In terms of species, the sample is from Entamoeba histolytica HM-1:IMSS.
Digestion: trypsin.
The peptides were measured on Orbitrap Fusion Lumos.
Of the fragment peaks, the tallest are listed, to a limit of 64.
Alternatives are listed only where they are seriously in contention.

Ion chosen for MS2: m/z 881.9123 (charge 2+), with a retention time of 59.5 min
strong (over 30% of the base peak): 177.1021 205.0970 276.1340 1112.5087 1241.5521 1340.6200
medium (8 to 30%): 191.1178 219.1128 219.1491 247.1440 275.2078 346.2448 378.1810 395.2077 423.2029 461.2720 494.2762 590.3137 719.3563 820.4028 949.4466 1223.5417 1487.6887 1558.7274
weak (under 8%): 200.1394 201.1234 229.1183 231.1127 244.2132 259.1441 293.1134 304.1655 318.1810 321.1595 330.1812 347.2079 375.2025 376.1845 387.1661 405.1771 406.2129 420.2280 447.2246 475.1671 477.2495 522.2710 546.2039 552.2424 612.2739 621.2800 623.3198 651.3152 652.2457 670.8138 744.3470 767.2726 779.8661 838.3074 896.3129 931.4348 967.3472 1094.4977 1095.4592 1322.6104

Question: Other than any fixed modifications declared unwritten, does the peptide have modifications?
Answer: The answer is no.

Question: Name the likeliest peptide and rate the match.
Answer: GFAFVEYETEEDAKK
Posterior probability: 99%

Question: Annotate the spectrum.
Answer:
mz,ion
276.13,b3
1241.55,y10
1112.51,y9
1340.62,y11
205.10,b2
177.10,a2
949.45,y8
820.40,y7
423.20,b4
1223.54,y10-H2O
395.21,a4
1487.69,y12
219.15,int. FV-CO
219.11,int. FA
346.24,y3
191.12,int. FA-CO
461.27,y4
590.31,y5
494.28,a5
719.36,y6
247.14,int. FV
1558.73,y13
275.21,y2
229.12,int. VE
931.43,y8-H2O
522.27,b5
670.81,y11++
744.35,y12++
318.18,int. AFV
1322.61,y11-H2O
376.18,int. FVE
1094.50,y9-H2O
200.14,int. AK
293.11,int. EY
612.27,y10-H2O++
621.28,y10++
779.87,y13++
201.12,int. VE-CO
475.17,int. TEED
623.32,a6
447.22,int. AFVE
651.32,b6

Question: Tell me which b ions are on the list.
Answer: b2, b3, b4, b5 and b6.

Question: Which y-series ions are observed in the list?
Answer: y2, y3, y4, y5, y6, y7, y8, y9, y10, y11, y12 and y13.